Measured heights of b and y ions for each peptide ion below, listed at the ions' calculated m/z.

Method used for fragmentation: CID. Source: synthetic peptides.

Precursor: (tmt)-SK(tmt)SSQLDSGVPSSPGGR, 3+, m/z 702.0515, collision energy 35
329.1694/30[y7++] 381.2497/10[b3++] 386.2146/50[y4] 424.7657/30[b4++] 473.2467/30[y5] 488.7950/180[b5++] 545.3370/130[b6++] 560.2787/30[y6]
602.8505/999[b7++] 646.3665/150[b8++] 657.3315/709[y7] 674.4601/480[b2] 715.8472/50[y15++] 724.4115/380[b10++] 756.3999/20[y8] 772.9379/10[b11++]
813.4213/70[y9] 816.4539/30[b12++] 859.9699/40[b13++] 894.4761/20[y16++] 900.4534/280[y10] 965.5178/50[b16++] 976.5828/20[b5] 1015.4803/70[y11]
1128.5643/30[y12] 1204.6937/10[b7] 1447.8157/40[b10]

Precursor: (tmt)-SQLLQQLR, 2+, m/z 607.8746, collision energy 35
175.1190/150[y1] 272.6637/80[y4++] 288.2030/70[y2] 317.2022/190[b1] 329.2057/20[y5++] 416.2616/170[y3] 445.2608/420[b2] 449.7771/30[y7++]
544.3202/290[y4] 558.3448/979[b3] 657.4042/360[y5] 671.4290/999[b4] 770.4883/370[y6] 799.4875/669[b5] 898.5469/330[y7] 927.5461/819[b6]
1040.6301/669[b7]

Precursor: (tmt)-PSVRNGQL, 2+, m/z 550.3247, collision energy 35
294.1666/10[y5++] 317.1819/50[y3] 327.2230/40[b1] 335.2159/30[b4++] 343.7008/160[y6++] 387.2169/40[y7++] 392.2374/130[b5++] 414.2550/20[b2]
420.7481/210[b6++] 431.2249/80[y4] 484.7774/999[b7++] 513.3234/100[b3] 587.3260/20[y5] 669.4245/50[b4] 686.3944/20[y6] 783.4675/80[b5]
840.4889/90[b6] 968.5475/30[b7]

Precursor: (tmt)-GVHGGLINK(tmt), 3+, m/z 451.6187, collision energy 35
262.1631/50[b3++] 290.6739/50[b4++] 302.2050/20[y3++] 319.1846/270[b5++] 358.7470/50[y4++] 376.2757/999[y1] 386.2601/60[b2] 387.2578/20[y5++]
415.7685/230[y6++] 432.2687/460[b7++] 484.2979/20[y7++] 489.2901/120[b8++] 490.3187/709[y2] 523.3190/100[b3] 580.3405/20[b4] 603.4027/220[y3]
637.3619/30[b5] 716.4868/20[y4] 750.4460/40[b6] 773.5082/10[y5] 830.5297/10[y6]

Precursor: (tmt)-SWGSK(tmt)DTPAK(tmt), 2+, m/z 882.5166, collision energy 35
376.2757/180[y1] 447.3128/20[y2] 544.3656/80[y3] 559.3527/90[y6++] 560.3030/999[b3] 1204.7301/589[y7] 1220.6676/40[b7] 1388.7574/60[b9]

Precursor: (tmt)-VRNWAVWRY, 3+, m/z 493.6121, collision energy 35
182.0812/166[y1] 243.1735/500[b2++] 300.1950/500[b3++] 393.2346/166[b4++] 428.7532/500[b5++] 478.2874/999[b6++] 485.3397/333[b2] 524.2616/500[y3]
571.3270/666[b7++] 623.3300/833[y4] 694.3671/500[y5] 880.4464/166[y6]

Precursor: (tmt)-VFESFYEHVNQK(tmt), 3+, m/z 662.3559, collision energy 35
329.2386/30[b1] 359.2265/20[y4++] 376.2757/240[y1] 427.7559/140[y5++] 476.3070/20[b2] 492.2772/20[y6++] 504.3343/150[y2] 573.8089/30[y7++]
605.3496/90[b3] 618.3773/809[y3] 634.8111/999[b8++] 647.3431/110[y8++] 684.3453/170[b9++] 690.8591/70[y9++] 692.3817/60[b4] 717.4457/280[y4]
741.3668/180[b10++] 755.3804/10[y10++] 805.3961/140[b11++] 828.9146/80[y11++] 839.4501/150[b5] 854.5046/80[y5] 983.5472/40[y6] 1002.5134/90[b6]
1131.5560/360[b7]

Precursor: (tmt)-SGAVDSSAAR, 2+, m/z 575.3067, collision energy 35
175.1190/40[y1] 246.1561/20[y2] 317.1932/70[y3] 374.2237/30[b2] 404.2252/20[y4] 417.2092/30[y9++] 445.2608/110[b3] 491.2572/959[y5]
544.3292/110[b4] 606.2842/40[y6] 659.3562/999[b5] 705.3526/40[y7] 746.3882/30[b6] 776.3897/20[y8] 833.4112/130[y9] 904.4573/80[b8]
975.4944/120[b9]

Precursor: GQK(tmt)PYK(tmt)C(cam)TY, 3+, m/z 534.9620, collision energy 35
182.0812/191[y1] 186.0873/85[b2] 272.1762/234[b3++] 283.1288/106[y2] 320.7026/43[b4++] 400.7123/106[y4++] 402.2343/170[b5++] 443.1595/361[y3]
482.2440/106[y5++] 543.3452/914[b3] 580.8632/999[b6++] 640.3979/21[b4] 660.8785/191[b7++] 709.3994/595[y7++] 711.4024/298[b8++] 800.4174/298[y4]
963.4807/43[y5] 1060.5334/213[y6]